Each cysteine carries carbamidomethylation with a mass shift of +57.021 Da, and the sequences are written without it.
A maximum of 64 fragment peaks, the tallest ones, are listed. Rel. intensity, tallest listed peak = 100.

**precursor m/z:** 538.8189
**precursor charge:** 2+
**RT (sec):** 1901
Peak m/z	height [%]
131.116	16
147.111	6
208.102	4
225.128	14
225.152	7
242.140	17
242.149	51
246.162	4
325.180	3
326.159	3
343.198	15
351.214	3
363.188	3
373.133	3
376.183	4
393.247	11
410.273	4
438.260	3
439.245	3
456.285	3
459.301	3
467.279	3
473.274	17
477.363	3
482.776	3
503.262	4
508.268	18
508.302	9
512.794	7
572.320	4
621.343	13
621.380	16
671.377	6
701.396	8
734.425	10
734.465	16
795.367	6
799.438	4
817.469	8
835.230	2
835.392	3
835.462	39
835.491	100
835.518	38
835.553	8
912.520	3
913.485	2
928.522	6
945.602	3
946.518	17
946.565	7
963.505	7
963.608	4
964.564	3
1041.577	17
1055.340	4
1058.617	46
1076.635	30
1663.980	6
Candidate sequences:
  LQTLIDFVK 98%
Elemental formula: C51H85N11O14
Share of listed intensity explained: 44%
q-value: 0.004
Precursor neutral mass: 1075.623 Da
Fragment annotation:
mz,ion
147.111,y1
225.128,b2-17
242.149,b2
343.198,b3
376.183,internal-IDF
393.247,y3
456.285,b4
473.274,y8-18(2+)
508.268,y4
817.469,y7-18
835.491,y7
912.520,b8-18
913.485,b8-17
946.518,y8-17
1076.635,precursor

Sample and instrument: Sample species: Opisthorchis viverrini. Vesicles from adult fluke culture medium purified by ultracentrifugation and an iodixanol gradient; trypsin shaving, sonication cargo release, Triton/SDS membrane solubilisation; in-gel digestion (5 slices); Eksigent nanoLC C18, TripleTOF 6600, positive mode, information-dependent acquisition. Conditions of this sample: material: 120k extracellular vesicles from adult worm excretory/secretory products; medium: RPMI 1640 with 1% glucose; fraction: gel slice 1. The proteins had been digested by trypsin. Acquisition instrument: TripleTOF 6600.